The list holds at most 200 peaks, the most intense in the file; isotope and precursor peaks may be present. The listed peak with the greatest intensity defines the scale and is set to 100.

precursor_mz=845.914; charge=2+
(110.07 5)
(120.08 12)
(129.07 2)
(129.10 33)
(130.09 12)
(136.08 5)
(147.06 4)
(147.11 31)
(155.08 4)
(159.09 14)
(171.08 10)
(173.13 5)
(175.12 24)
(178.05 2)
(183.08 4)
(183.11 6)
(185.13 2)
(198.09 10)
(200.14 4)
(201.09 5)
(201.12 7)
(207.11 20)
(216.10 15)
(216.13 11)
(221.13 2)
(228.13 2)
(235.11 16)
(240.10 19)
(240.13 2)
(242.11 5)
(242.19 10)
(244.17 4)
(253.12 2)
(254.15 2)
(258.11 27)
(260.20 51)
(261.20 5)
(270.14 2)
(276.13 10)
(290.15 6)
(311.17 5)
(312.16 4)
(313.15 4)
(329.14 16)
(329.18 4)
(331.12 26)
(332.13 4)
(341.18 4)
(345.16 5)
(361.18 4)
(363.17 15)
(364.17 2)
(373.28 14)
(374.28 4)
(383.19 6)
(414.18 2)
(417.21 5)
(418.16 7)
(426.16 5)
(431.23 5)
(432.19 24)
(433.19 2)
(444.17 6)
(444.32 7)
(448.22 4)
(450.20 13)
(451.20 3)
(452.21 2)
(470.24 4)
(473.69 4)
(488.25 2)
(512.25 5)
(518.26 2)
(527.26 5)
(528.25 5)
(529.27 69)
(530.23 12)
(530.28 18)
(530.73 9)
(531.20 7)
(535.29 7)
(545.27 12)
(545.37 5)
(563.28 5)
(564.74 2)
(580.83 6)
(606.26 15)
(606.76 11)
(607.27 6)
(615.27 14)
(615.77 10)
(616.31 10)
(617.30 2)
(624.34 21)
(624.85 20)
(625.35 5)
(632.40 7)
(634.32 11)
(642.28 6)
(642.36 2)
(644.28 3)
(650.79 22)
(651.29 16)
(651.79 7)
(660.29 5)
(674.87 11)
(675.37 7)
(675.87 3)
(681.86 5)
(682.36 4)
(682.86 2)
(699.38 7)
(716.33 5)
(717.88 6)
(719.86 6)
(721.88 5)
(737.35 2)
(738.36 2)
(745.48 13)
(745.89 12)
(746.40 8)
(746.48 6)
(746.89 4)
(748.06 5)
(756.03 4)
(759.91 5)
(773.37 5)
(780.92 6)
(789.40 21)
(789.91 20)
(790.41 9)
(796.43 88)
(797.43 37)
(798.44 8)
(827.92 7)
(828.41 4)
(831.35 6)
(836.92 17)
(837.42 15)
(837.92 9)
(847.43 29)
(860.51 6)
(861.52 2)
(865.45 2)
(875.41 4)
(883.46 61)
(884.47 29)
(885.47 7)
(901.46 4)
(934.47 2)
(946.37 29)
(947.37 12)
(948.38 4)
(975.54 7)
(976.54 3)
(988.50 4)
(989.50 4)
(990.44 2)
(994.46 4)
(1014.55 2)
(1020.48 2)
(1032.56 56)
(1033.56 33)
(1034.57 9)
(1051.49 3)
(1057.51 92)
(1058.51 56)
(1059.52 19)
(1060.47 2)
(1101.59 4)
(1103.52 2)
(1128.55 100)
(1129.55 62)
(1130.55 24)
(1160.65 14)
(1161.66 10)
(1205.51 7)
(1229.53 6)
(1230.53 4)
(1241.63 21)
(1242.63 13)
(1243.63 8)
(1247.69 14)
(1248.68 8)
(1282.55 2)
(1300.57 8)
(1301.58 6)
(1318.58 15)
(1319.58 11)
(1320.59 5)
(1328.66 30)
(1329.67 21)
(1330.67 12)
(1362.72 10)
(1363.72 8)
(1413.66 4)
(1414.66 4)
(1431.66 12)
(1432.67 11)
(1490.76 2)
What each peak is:
* 175.12 = y1 +R
* 290.15 = y2 +D
* 361.18 = y3 +A
* 529.27 = y5 +PA
* 642.36 = y6 +L
* 699.38 = y7 +G
* 796.43 = y8 +P
* 883.46 = y9 +S
* 1057.51 = y10 +C[Propionamide]
* 1128.55 = y11 +A
* 1241.63 = y12 +L
* 1328.66 = y13 +S
* 235.11 = b2 +SF
* 363.17 = b3 +Q
* 450.20 = b4 +S
* 563.28 = b5 +L
* 634.32 = b6 +A
* 512.25 = y5-NH3
* 624.34 = y6-H2O
* 865.45 = y9-H2O
* 719.86 = y14-H2O^2
* 345.16 = b3-H2O
* 432.19 = b4-H2O
* 545.27 = b5-H2O
* 616.31 = b6-H2O
* 207.11 = a2
* 535.29 = a5
* 155.08 = internal PG
* 173.13 = internal SL-CO
* 183.11 = internal SL-H2O
* 185.13 = internal LA
* 198.09 = internal QS-H2O
* 201.12 = internal SL
* 216.10 = internal QS
* 240.13 = internal PAA
* 242.11 = internal SPG
* 258.11 = internal AAD
* 276.13 = internal FQ
* 311.17 = internal QSL-H2O
* 329.18 = internal QSL
* 120.08 = F immonium
* 364.17 = b3 13C
* 433.19 = b4-H2O 13C
* 451.20 = b4 13C
* 530.28 = y5 13C
* 625.35 = y6-H2O 13C
* 797.43 = y8 13C
* 798.44 = y8 13C2
* 884.47 = y9 13C
* 885.47 = y9 13C2
* 1058.51 = y10 13C
* 1059.52 = y10 13C2
* 1129.55 = y11 13C
* 1130.55 = y11 13C2
* 1242.63 = y12 13C
* 1243.63 = y12 13C2
* 1329.67 = y13 13C
* 1330.67 = y13 13C2
Candidate: SFQSLAC[Propionamide]SPGLPAADR, probability 0.90
Calculated mass: 1689.8145 Da; Share of listed intensity explained: 48%; Protein's organism: Homo sapiens; Order not shown by the fragments: S1-F2, P12-A13

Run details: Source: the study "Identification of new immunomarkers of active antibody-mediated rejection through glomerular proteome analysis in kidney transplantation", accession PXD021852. The sample material stems from Homo sapiens. Conditions of this sample: material: laser-microdissected glomeruli from FFPE kidney allograft biopsy. Proteins were digested with trypsin. Run on Orbitrap Fusion Lumos.